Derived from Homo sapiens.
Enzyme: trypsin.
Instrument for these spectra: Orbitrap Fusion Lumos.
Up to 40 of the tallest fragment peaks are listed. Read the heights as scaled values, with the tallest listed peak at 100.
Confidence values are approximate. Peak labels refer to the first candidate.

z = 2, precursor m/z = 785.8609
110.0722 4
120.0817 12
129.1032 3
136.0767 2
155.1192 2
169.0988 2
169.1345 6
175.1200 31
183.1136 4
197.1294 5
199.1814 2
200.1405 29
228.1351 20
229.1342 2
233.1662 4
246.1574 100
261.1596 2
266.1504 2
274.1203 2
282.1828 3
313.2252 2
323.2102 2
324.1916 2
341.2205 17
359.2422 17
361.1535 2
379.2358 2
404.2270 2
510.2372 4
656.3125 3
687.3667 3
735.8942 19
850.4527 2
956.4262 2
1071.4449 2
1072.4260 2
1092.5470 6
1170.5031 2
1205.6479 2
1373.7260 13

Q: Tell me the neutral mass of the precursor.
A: Multiplying (m/z − 1.00728) by 2 gives a neutral mass of 1569.707 Da.

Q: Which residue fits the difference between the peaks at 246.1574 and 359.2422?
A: The step is 113.0848; leucine or isoleucine (L/I) has residue mass 113.0841 and matches it.

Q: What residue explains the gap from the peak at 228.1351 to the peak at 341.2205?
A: The gap comes to 113.0854. The residue that fits is leucine or isoleucine (L/I), residue mass 113.0841.

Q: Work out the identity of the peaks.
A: 175.1200 y1, 246.1574 y2, 359.2422 y3, 510.2372 y4, 228.1351 b2, 341.2205 b3, 323.2102 b3-H2O, 324.1916 b3-NH3, 200.1405 a2, 313.2252 a3, 233.1662 LF-CO internal, 261.1596 LF internal, 120.0817 F immonium

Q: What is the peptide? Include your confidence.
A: NLLFNDNTEC[Trioxidation]LAR
Estimated confidence: fairly high

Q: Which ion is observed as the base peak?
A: The annotation at m/z 246.1574 is y2, which stands for the last 2 residues (AR), charge 1+.